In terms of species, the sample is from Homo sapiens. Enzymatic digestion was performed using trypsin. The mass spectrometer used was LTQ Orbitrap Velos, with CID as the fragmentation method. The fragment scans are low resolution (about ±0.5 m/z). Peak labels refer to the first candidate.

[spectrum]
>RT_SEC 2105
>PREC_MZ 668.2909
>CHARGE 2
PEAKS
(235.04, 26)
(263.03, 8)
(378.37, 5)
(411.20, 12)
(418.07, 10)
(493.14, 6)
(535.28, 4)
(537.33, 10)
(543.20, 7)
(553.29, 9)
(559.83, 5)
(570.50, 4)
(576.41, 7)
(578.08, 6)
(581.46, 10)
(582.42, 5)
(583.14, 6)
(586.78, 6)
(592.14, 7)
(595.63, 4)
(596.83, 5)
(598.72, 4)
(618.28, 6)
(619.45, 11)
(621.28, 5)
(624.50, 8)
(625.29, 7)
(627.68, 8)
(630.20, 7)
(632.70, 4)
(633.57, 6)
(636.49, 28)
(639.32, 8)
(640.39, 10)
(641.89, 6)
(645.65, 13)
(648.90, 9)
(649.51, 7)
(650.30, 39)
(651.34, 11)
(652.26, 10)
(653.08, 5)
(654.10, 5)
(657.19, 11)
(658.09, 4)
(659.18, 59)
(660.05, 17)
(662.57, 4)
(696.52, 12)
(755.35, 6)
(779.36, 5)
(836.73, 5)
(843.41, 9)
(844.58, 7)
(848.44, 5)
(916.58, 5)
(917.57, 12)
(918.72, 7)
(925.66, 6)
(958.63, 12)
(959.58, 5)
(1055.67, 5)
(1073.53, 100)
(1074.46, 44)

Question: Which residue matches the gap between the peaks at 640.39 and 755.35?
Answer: The match is aspartate (D): gap 114.96, residue mass 115.03.

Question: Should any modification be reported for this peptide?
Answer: The answer is yes: oxidation on M5.

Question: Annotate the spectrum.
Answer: 411.20: y3 | 581.46: y5 | 696.52: y6 | 843.41: y7 | 958.63: y8 | 1073.53: y9 | 537.33: y9++ | 378.37: b3 | 640.39: b5 | 755.35: b6 | 1055.67: y9-H2O | 235.04: a2 | 659.18: precursor-H2O++ | 582.42: y5 iso1 | 959.58: y8 iso1 | 1074.46: y9 iso1

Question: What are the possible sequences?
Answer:
- YVDDM[Oxidation]DGLYTK (0.99)

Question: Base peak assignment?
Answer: It is y9 at m/z 1073.53: the last 9 residues (DDMDGLYTK), charge 1+.

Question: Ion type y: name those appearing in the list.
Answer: y3, y5, y6, y7, y8 and y9.

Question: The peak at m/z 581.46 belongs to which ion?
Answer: The signal at m/z 581.46 corresponds to y5, namely the last 5 residues (GLYTK), charge 1+.